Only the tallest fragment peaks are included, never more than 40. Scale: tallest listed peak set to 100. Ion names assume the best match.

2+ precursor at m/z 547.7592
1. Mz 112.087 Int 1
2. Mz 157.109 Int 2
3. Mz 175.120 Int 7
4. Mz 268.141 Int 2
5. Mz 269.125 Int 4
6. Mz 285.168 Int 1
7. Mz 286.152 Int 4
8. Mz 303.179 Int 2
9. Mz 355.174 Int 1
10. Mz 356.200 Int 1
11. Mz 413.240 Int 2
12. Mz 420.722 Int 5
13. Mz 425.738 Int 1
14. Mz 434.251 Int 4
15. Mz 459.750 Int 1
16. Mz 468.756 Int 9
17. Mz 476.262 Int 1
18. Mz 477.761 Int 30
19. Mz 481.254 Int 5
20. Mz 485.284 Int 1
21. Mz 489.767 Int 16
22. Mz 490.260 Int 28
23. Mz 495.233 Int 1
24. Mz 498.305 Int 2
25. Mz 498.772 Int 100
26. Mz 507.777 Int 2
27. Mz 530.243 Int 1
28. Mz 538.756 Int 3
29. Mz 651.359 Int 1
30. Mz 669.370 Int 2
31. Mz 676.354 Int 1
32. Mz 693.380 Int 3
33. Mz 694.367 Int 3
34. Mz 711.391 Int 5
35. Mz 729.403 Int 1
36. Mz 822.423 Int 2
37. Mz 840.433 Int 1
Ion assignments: no assignments
Suggested sequence: unassigned

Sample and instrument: Organisms in this study: Saccharomyces cerevisiae and Homo sapiens. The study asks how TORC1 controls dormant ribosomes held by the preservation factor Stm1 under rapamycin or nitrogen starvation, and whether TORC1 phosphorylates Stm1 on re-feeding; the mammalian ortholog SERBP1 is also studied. The sample: extract: phosphopeptides (Fe(III)-IMAC enrichment). Acquisition was done on Orbitrap Fusion Lumos.